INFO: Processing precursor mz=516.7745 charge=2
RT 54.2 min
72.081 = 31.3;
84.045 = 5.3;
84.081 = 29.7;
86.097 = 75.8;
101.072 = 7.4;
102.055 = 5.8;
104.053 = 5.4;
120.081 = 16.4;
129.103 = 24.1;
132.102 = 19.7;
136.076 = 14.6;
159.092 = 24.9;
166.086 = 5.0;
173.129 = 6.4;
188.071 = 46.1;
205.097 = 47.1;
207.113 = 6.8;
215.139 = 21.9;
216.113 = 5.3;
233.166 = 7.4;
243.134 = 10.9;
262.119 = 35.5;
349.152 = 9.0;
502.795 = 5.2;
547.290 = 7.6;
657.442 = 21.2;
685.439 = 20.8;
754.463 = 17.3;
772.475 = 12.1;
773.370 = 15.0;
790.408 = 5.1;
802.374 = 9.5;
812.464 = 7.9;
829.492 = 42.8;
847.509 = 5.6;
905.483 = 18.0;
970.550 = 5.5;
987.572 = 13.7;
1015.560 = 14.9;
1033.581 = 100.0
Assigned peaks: 132.10 y(1) +I; 790.41 y(7); 243.13 b(2) +LE; 802.37 b(7); 215.14 a(2); 72.08 Imm-V; 84.05 Imm-E-H2O; 84.08 Imm-K-NH3; 86.10 Imm-L/I; 101.07 Imm-Q; 102.06 Imm-E; 104.05 Imm-M
Matches: {"LEQDKGMVI": "85%", "none of these": "15%"}
PTMs: none
Calculated monoisotopic mass: 1031.5321 Da
Precursor mass error: +2.2 ppm
Cleavages seen: 3 of 8
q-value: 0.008
Species: Homo sapiens
Stretches of unproven order: L1-E2, Q3-M7
Likely also present: KSRLSISGW (2+), giving 205.10 y(1); 262.12 y(2); 349.15 y(3); 685.44 b(6); 829.49 b(8); 905.48 y(8)

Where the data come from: Sampled organism(s): Homo sapiens. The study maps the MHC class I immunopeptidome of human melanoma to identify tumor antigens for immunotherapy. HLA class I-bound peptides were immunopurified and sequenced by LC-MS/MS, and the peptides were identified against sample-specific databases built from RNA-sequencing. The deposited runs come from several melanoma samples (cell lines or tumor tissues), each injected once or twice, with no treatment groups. Conditions of this sample: extract: MHC class I immunoprecipitated peptides. Protease treatment was omitted before the peptides were measured. Run on orbitrap.